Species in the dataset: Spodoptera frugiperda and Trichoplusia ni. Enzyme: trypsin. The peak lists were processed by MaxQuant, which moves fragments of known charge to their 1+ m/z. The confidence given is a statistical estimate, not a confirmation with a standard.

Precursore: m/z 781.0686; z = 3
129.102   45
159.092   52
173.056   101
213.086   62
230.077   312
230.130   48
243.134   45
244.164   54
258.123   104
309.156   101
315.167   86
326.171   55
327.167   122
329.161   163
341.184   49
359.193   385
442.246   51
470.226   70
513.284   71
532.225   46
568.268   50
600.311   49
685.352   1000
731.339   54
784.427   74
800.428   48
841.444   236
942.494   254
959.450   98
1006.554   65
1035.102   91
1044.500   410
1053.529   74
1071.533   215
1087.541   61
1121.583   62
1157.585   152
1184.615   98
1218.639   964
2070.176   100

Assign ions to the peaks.
359.193 is y3, 685.352 is y6, 784.427 is y7, 841.444 is y8, 942.494 is y9, 1071.533 is y10, 1184.615 is y11, 258.123 is b2, 329.161 is b3, 442.246 is b4, 513.284 is b5, 600.311 is b6, 800.428 is b8, 1044.500 is b10, 1157.585 is b11, 129.102 is y1-H2O, 341.184 is y3-H2O, 470.226 is y4-NH3, 1053.529 is y10-H2O, 230.130 is a2, 213.086 is int PD, 243.134 is int LE, 309.156 is int PTQ-H2O, 327.167 is int PTQ, 159.092 is immonium W

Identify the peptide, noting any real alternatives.
1) WAALASSLEDILETGVPTQPDK [secure, 99%]

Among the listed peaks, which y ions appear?
y3, y6, y7, y8, y9, y10 and y11.

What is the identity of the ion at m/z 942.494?
At m/z 942.494: y9, corresponding to the last 9 residues (TGVPTQPDK), charge 1+.